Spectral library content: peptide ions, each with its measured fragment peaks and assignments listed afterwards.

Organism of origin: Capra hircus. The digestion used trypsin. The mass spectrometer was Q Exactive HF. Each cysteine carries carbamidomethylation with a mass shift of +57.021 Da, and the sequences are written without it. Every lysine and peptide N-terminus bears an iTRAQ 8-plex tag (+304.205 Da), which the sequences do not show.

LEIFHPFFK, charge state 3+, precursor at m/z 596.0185
102.055 4 E immonium
110.071 100 H immonium
129.102 4
139.087 5
141.092 5
145.101 7
147.109 8
149.117 5
157.096 4
159.104 4
163.111 4
171.477 5
171.495 5
201.182 13
203.184 10
205.190 9
217.133 23 int PF-CO
219.192 9
221.194 6
223.203 7
227.424 17
245.128 8 int PF
257.141 5
285.135 3 int FH
305.208 7 cleaved tag
418.291 17 b1+
451.315 15 y1+
519.341 5 a2+
546.337 4
547.335 45 b2+
598.383 13 y2+
632.426 7 a3+
660.422 27 b3+
745.459 7 y3+
746.438 4
779.491 6 a4+
807.480 15 b4+
842.507 6 y4+
1086.929 3
1590.966 3
Posterior probability: 99%